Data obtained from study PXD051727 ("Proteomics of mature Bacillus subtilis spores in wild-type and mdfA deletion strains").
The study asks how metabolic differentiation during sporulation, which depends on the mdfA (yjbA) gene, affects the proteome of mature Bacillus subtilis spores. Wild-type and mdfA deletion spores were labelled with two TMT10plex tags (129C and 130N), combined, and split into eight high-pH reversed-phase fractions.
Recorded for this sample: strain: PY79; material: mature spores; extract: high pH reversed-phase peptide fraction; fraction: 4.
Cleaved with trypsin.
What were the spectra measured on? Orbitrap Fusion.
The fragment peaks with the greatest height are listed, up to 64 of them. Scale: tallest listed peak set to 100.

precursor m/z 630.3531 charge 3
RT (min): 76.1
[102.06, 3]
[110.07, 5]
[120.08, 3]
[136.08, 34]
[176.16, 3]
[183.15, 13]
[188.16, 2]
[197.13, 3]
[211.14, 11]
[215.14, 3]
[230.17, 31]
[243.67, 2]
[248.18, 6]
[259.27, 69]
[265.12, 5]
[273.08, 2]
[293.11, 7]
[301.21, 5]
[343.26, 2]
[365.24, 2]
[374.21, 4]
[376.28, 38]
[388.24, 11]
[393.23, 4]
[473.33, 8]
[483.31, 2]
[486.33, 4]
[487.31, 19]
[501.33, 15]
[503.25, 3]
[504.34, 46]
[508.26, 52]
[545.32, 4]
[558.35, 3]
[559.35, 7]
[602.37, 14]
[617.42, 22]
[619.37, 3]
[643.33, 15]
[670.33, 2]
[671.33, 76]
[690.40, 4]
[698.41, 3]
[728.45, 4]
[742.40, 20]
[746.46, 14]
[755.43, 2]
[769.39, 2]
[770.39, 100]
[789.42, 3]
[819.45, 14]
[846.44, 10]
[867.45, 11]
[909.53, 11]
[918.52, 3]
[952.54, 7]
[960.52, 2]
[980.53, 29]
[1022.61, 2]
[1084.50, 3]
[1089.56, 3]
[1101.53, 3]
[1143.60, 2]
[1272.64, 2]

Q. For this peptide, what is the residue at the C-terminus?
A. Lysine, symbol K.

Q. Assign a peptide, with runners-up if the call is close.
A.
1. [+229.1629]-YDYVPLYEIQK[+229.1629] [99%]

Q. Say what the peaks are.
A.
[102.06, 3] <imm E>
[110.07, 5] <none>
[120.08, 3] <none>
[136.08, 34] <imm Y>
[176.16, 3] <none>
[183.15, 13] <internal PL-CO>
[188.16, 2] <none>
[197.13, 3] <internal VP>
[211.14, 11] <internal PL>
[215.14, 3] <none>
[230.17, 31] <intact tag>
[243.67, 2] <none>
[248.18, 6] <none>
[259.27, 69] <none>
[265.12, 5] <internal YE-CO>
[273.08, 2] <none>
[293.11, 7] <internal YE>
[301.21, 5] <none>
[343.26, 2] <none>
[365.24, 2] <a1>
[374.21, 4] <internal PLY>
[376.28, 38] <y1>
[388.24, 11] <none>
[393.23, 4] <b1>
[473.33, 8] <none>
[483.31, 2] <none>
[486.33, 4] <y2-H2O>
[487.31, 19] <y2-NH3>
[501.33, 15] <none>
[503.25, 3] <internal PLYE>
[504.34, 46] <y2>
[508.26, 52] <b2>
[545.32, 4] <none>
[558.35, 3] <none>
[559.35, 7] <none>
[602.37, 14] <none>
[617.42, 22] <y3>
[619.37, 3] <none>
[643.33, 15] <a3>
[670.33, 2] <none>
[671.33, 76] <b3>
[690.40, 4] <none>
[698.41, 3] <none>
[728.45, 4] <y4-H2O>
[742.40, 20] <a4>
[746.46, 14] <y4>
[755.43, 2] <none>
[769.39, 2] <none>
[770.39, 100] <b4>
[789.42, 3] <none>
[819.45, 14] <none>
[846.44, 10] <none>
[867.45, 11] <b5>
[909.53, 11] <y5>
[918.52, 3] <none>
[952.54, 7] <a6>
[960.52, 2] <none>
[980.53, 29] <b6>
[1022.61, 2] <y6>
[1084.50, 3] <none>
[1089.56, 3] <none>
[1101.53, 3] <none>
[1143.60, 2] <b7>
[1272.64, 2] <b8>

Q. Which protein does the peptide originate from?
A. Surfactin synthase subunit 2 (srfAB, Q04747), residues 328 to 338.

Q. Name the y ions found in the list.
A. y1, y2, y3, y4, y5 and y6.